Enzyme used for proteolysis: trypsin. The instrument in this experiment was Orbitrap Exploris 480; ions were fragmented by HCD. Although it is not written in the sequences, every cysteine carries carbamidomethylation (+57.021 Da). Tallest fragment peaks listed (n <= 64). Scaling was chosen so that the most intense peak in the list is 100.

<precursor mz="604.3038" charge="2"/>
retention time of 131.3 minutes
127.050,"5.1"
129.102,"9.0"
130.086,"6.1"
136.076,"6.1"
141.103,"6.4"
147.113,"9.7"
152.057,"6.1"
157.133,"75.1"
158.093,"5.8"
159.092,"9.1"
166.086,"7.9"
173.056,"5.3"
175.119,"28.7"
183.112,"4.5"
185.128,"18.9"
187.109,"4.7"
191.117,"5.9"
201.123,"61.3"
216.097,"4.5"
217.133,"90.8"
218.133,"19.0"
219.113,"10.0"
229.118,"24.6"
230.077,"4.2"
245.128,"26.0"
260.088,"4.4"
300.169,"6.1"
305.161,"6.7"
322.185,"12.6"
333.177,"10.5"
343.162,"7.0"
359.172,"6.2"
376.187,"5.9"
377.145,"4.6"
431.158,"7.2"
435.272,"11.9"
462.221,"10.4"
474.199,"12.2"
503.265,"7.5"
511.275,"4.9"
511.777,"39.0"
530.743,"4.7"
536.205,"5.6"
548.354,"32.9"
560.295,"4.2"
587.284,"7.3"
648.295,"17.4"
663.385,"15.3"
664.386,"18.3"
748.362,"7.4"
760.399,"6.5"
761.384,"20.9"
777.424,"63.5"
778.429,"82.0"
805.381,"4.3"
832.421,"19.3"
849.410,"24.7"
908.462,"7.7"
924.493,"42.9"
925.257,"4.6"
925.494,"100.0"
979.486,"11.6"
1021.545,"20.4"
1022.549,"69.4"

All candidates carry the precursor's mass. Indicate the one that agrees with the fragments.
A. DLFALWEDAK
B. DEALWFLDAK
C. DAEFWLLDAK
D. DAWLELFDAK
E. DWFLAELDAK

Best fit: A
Matched b and y fragment ions: 9 for A, 2 for B, 4 for C, 4 for D and 2 for E.

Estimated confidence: 99%
Labelled peaks: y1-H2O = 129.102, y1-NH3 = 130.086, y1 = 147.113, immonium W = 159.092, a2 = 201.123, b2 = 229.118, y3 = 333.177, b3 = 376.187, y4 = 462.221, y5 = 648.295, y6 = 761.384, y7 = 832.421, y8 = 979.486